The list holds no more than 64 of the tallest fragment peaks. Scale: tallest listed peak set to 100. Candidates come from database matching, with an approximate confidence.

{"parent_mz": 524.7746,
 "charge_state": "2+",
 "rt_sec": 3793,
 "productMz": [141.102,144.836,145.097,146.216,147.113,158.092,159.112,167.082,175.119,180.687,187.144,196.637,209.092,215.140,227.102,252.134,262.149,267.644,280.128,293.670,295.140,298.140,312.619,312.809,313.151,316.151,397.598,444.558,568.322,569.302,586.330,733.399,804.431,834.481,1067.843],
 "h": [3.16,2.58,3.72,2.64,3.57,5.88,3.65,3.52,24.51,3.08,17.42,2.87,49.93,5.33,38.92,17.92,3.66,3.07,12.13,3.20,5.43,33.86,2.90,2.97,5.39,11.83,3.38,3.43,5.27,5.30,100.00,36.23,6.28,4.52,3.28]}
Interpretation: (+42.01)-TTAFPSQVR
Confidence: 0.99
Other possibilities: none close
Mods: acetylation on the N-terminus; Theoretical neutral mass: 1047.5349 Da; Precursor error: -0.2 ppm; Intensity explained: 64%; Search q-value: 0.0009; Precursor neutral mass: 1047.535 Da; Stretches of unproven order: T1-T2, P5-V8
Matched peaks:
586.330 → y5
227.102 → b2-H2O
733.399 → y6
298.140 → b3-H2O
175.119 → y1
316.151 → b3
804.431 → y7
158.092 → y1-NH3
295.140 → int(PSQ-H2O)
313.151 → int(PSQ)
569.302 → y5-NH3
568.322 → y5-H2O
293.670 → y5 2+

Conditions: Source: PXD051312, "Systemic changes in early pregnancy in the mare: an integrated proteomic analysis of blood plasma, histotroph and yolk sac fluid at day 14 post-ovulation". Derived from Equus caballus. The enzyme used for digestion was trypsin. Spectra were acquired by HCD fragmentation.